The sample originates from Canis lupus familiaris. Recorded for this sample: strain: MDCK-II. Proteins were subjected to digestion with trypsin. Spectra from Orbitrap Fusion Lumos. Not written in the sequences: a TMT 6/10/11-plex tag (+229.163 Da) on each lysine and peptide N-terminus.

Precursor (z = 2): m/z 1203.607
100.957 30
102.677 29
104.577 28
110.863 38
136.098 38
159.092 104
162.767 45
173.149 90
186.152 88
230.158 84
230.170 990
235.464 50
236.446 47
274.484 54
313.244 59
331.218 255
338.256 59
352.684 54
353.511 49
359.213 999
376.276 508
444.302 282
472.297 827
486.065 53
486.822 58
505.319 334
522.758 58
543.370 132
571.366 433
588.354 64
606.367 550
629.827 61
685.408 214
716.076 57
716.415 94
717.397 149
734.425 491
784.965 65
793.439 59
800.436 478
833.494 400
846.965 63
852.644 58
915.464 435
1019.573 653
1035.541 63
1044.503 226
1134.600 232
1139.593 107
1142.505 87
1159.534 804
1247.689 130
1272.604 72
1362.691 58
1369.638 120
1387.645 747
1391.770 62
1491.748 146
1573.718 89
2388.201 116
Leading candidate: ELVNDDEDIDWVQTEK, 99%
Monoisotopic mass: 2405.2004 Da
Backbone bonds with an ion: 15 of 15
From protein: Protein kinase C iota type (PRKCI, A0A8P0NG95)
Location: 397-412
Measured neutral mass: 2405.199 Da
Marked peaks: 376.276 -> y1 | 505.319 -> y2 | 606.367 -> y3 | 734.425 -> y4 | 833.494 -> y5 | 1019.573 -> y6 | 1134.600 -> y7 | 1247.689 -> y8 | 1491.748 -> y10 | 359.213 -> b1 | 472.297 -> b2 | 571.366 -> b3 | 685.408 -> b4 | 800.436 -> b5 | 915.464 -> b6 | 1044.503 -> b7 | 1159.534 -> b8 | 1387.645 -> b10 | 1573.718 -> b11 | 588.354 -> y3-H2O | 716.415 -> y4-H2O | 717.397 -> y4-NH3 | 1142.505 -> b8-NH3 | 1369.638 -> b10-H2O | 331.218 -> a1 | 444.302 -> a2 | 543.370 -> a3 | 159.092 -> immonium W | 230.170 -> cleaved tag